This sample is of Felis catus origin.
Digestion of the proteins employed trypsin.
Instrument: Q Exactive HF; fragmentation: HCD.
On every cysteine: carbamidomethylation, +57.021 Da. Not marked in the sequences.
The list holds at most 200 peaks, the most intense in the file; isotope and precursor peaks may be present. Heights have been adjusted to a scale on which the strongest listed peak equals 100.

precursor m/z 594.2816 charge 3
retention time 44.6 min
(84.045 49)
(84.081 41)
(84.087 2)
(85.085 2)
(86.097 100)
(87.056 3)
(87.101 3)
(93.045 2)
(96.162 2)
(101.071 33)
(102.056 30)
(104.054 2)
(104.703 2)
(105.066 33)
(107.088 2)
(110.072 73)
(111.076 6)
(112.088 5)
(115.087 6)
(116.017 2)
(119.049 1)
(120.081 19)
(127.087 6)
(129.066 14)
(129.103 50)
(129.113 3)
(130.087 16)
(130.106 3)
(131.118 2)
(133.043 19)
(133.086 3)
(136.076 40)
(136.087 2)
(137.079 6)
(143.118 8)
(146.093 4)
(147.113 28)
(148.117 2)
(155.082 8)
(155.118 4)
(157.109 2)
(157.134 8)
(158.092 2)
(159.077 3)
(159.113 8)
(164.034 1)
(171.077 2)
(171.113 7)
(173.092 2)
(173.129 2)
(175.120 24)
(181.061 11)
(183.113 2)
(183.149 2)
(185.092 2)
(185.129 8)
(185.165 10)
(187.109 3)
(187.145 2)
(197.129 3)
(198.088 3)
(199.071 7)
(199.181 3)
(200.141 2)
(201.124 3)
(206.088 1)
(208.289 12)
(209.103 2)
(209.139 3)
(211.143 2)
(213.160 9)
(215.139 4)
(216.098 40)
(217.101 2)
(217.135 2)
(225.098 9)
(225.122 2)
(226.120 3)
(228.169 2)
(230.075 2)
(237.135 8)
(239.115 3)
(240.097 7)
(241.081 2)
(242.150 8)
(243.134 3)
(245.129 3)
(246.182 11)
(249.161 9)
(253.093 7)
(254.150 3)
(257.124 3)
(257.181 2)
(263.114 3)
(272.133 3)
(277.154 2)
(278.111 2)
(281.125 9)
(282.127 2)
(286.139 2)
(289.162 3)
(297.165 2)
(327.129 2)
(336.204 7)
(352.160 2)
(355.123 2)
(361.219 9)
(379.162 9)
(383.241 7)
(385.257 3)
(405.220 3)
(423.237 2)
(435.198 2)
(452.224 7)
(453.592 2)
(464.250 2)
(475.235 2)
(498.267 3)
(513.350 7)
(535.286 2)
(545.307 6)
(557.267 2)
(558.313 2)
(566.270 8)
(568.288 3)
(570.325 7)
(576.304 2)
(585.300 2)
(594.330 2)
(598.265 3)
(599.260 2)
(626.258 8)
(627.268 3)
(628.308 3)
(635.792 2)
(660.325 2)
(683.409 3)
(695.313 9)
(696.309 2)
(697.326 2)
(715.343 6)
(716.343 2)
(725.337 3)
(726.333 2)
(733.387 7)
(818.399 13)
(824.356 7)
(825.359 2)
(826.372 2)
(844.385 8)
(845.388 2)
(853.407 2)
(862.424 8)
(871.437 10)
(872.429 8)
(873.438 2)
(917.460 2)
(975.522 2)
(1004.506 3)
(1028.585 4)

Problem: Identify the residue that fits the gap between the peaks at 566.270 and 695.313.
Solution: Difference 129.043, in line with glutamate (E) (residue mass 129.043).

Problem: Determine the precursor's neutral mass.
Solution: Multiplying (m/z − 1.00728) by 3 gives a neutral mass of 1779.823 Da.

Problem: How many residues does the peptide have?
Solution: Residue count: 14.

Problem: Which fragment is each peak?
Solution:
175.120 y_1
289.162 y_2
452.224 y_3
566.270 y_4
695.313 y_5
824.356 y_6
598.265 y_9^2+
336.204 b_3
423.237 b_4
715.343 b_6
844.385 b_7
157.109 y_1-H2O
158.092 y_1-NH3
272.133 y_2-NH3
435.198 y_3-NH3
568.288 b_5-H2O
697.326 b_6-H2O
826.372 b_7-H2O
84.045 imm. E-H2O
86.097 imm. L/I
87.056 imm. N
102.056 imm. E
110.072 imm. H
112.088 imm. R-NH3
129.113 imm. R
136.076 imm. Y
87.101 imm. L/I M+1
111.076 imm. H M+1
137.079 imm. Y M+1
716.343 b_6 M+1
825.359 y_6 M+1
845.388 b_7 M+1

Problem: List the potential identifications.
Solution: VVHSYEELEENYNR (confident)

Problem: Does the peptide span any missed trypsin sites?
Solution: No, none.